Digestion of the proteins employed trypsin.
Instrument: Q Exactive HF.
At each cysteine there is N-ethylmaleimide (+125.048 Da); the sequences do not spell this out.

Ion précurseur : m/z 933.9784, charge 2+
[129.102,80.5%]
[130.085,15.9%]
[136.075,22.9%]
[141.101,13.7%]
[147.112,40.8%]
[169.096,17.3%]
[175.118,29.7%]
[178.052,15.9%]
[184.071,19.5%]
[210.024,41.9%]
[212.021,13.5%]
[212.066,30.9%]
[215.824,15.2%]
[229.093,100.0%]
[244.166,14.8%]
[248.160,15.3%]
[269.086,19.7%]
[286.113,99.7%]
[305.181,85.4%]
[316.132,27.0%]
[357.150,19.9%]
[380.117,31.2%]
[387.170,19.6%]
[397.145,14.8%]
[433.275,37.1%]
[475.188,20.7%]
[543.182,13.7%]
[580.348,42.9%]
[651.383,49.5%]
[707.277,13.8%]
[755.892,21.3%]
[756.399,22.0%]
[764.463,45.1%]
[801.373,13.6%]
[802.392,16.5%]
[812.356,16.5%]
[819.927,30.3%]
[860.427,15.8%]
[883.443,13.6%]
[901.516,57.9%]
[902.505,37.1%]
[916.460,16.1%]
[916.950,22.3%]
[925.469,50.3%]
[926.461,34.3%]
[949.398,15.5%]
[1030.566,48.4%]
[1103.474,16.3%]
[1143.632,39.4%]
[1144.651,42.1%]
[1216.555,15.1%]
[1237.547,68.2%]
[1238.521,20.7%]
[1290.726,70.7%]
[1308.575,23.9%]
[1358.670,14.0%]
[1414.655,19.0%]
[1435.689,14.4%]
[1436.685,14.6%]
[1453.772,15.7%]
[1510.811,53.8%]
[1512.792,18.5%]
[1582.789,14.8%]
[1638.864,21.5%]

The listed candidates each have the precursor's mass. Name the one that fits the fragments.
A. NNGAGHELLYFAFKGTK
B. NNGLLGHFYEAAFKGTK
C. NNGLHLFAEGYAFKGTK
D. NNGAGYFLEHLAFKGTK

NNGAGYFLEHLAFKGTK, candidate D. For the b and y ions, the match counts are 15 for A, 11 for B, 11 for C and 21 for D.

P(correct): 0.99
Fragment matches:
  129.10 y_1-H2O
  130.09 y_1-NH3
  136.08 immonium Y
  147.11 y_1
  212.07 b_2-NH3
  229.09 b_2
  248.16 y_2
  269.09 b_3-NH3
  286.11 b_3
  305.18 y_3
  357.15 b_4
  397.15 b_5-NH3
  433.28 y_4
  580.35 y_5
  651.38 y_6
  707.28 b_7-NH3
  755.89 y_13++
  756.40 y_13++ M+1
  764.46 y_7
  819.93 y_15++
  901.52 y_8
  925.47 p-NH3++
  949.40 b_9-NH3
  1030.57 y_9
  1103.47 b_10
  1143.63 y_10
  1216.56 b_11
  1290.73 y_11
  1453.77 y_12
  1510.81 y_13
  1638.86 y_15